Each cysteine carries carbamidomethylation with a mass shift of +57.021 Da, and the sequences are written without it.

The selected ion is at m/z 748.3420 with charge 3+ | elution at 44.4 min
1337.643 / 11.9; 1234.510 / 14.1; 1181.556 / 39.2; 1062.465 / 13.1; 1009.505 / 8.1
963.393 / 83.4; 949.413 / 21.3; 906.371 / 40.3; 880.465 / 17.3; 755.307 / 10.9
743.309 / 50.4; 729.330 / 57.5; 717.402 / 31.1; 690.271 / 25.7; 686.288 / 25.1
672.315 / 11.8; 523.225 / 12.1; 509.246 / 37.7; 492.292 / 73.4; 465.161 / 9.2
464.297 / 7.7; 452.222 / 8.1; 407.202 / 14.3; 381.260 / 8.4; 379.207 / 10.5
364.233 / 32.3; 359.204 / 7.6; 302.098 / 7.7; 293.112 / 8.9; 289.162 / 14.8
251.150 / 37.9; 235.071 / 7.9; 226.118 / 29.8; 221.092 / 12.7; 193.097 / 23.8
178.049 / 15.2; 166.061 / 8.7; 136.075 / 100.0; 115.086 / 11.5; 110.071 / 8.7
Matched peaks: none
Peptide: unidentified

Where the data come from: Recorded for this sample: organism: Brassica napus; material: rapeseed protein isolate; extract: alkaline extraction, acid precipitation, soluble at pH 7.2, ultrafiltration 3 kDa. Proteins were digested with trypsin. Measured on Orbitrap Exploris 480 (HCD).